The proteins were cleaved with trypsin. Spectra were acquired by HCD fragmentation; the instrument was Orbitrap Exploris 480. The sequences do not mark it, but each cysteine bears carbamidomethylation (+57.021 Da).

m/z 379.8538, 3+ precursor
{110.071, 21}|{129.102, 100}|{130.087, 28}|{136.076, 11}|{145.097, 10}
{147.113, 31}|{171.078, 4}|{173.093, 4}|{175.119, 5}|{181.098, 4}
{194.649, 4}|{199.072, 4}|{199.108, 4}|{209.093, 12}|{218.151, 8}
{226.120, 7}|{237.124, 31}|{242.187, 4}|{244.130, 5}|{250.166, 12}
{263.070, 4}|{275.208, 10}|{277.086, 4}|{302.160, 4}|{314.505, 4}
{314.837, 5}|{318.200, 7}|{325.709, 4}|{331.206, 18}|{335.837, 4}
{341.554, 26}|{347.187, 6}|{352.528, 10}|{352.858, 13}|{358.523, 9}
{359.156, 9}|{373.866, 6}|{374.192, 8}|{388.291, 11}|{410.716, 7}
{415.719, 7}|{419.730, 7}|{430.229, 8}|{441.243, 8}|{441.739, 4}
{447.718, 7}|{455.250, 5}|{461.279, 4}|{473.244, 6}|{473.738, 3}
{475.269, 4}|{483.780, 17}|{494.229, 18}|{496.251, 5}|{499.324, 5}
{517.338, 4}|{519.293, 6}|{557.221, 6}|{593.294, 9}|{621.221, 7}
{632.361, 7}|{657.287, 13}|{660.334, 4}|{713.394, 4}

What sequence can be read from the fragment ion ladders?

With a charge of 3+, the precursor at m/z 379.8538 amounts to 1136.540 Da as a neutral molecule.

y series (read from the C-terminus; start 19.018, water plus a proton):
y1 147.113: +128.095 = K
y2 275.208: +128.095 = K
y3 388.291: +113.083 = L/I
y4 517.338: +129.047 = E
y5 632.361: +115.023 = D
Final y -> MH+: 505.19 = a gap, left open

b ladder as read from the N-terminus, with a proton (1.007) as the base:
b2 244.130: +243.123 = possibly D + K, or R + S
b3 359.156: +115.026 = D
b5 621.221: +262.065 = possibly D + M(+15.99), or M + M

Between the cleavages of b 359.156 and y 632.361, by the precursor mass: 147.04 = M(+15.99)

Combined: [243.123 Da]DM(ox)DELKK. These steps give only the mass of each gap. L stands for leucine or isoleucine, which have the same mass.

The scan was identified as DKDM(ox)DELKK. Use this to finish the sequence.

243.123: DK, 243.122 by calculation
The peptide's calculated mass is 1136.538 Da.

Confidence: 99%
Fragment ions:
y1-H2O: 129.102
y1-NH3: 130.087
y1: 147.113
b3-H2O 2+: 171.078
y3 2+: 194.649
b2-H2O: 226.120
b2: 244.130
y4-H2O 2+: 250.166
y2: 275.208
parent-CH4SO 3+: 358.523
b3: 359.156
y3: 388.291
y7-CH4SO 2+: 415.719
y7 2+: 447.718
y4-H2O: 499.324
y4: 517.338
b5-CH4SO: 557.221
b5: 621.221
y5: 632.361